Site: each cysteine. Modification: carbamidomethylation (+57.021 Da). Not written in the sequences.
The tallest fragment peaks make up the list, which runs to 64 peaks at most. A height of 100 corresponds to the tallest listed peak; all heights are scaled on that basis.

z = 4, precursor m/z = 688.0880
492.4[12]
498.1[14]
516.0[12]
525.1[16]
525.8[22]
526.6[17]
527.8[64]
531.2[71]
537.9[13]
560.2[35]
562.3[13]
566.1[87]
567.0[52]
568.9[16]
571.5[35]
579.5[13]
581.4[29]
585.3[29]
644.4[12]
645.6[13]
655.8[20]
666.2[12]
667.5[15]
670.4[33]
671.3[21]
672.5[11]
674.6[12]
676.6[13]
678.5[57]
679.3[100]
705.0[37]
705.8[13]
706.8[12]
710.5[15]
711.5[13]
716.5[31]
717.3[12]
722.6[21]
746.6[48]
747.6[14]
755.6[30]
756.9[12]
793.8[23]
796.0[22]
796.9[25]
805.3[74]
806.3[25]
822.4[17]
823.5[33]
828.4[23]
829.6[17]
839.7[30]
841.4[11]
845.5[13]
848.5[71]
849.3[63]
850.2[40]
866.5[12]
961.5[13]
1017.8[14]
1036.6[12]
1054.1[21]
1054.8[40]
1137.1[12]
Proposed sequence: TNHIGHTGYLNTVTVSPDGSLCASGGK(+6.02)
ID confidence: 90%
Mods: a heavy SILAC label on K27
Error: -0.1 ppm
Explained intensity: 27%
From protein: Small ribosomal subunit protein RACK1 (Rack1, P68040)
Residues: 186-212
Protein's organism: Mus musculus
Observed mass: 2748.323 Da
Order taken from the database: T1-V13, P17-L21, C22-K27
Peaks accounted for:
| m/z | ion |
|---|---|
| 585.3 | y6 |
| 1054.8 | y11 |
| 527.8 | y11^2 |
| 571.5 | y12^2 |
| 705.0 | b13^2 |
| 755.6 | b14^2 |
| 805.3 | b15^2 |
| 848.5 | b16^2 |
| 566.1 | b16^3 |

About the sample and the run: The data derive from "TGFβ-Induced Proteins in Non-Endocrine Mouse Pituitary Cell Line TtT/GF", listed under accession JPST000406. Species of origin: Mus musculus. Digestion: trypsin. Source instrument: LTQ Orbitrap. Low-resolution MS/MS; allow 0.5 m/z on fragment masses.